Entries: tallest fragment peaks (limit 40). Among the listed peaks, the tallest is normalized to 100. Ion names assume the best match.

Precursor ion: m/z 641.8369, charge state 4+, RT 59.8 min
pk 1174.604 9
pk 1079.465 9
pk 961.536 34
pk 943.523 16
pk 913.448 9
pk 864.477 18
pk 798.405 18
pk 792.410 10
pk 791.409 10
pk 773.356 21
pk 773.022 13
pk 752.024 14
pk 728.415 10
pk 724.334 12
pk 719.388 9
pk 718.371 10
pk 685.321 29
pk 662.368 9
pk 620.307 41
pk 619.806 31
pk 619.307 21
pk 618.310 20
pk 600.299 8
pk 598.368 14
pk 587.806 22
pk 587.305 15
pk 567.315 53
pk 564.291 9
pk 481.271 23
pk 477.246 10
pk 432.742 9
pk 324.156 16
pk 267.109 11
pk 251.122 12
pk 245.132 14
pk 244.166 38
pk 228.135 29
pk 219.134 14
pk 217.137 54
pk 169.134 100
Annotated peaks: y5 = 567.315, y2 = 244.166, y9 = 961.536, y9^2 = 481.271, b6 = 618.310, b8-H2O = 798.405, y8 = 864.477, int. EPP = 324.156, y9-H2O = 943.523, int. PIHE = 477.246, y8^2 = 432.742, y13^2 = 719.388, b6-H2O = 600.299
Interpretation: KADTTTPTTID(-18.01)PIHEPPSLPPEPK
Chance of being right: 15%
Alternatives: KADTTTPT(-18.01)TIDPIHEPPSLPPEPK (15%); KADTTTPTT(-18.01)IDPIHEPPSLPPEPK (5%)

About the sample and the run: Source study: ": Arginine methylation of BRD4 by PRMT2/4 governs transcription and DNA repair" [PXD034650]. Derived from Homo sapiens. The study asks how PRMT2/4-mediated arginine methylation regulates BRD4 in transcription and DNA repair. Myc-BRD4 expressed in HEK293T cells was immunoprecipitated, gel-separated and digested to map arginine methylation sites by LC-MS/MS. Sample details: strain: HEK293T; material: Myc-BRD4 immunoprecipitate gel band; genotype: overexpression of Myc-BRD4. The peptides result from digestion with trypsin. Spectra were recorded on Orbitrap Fusion Lumos using HCD fragmentation.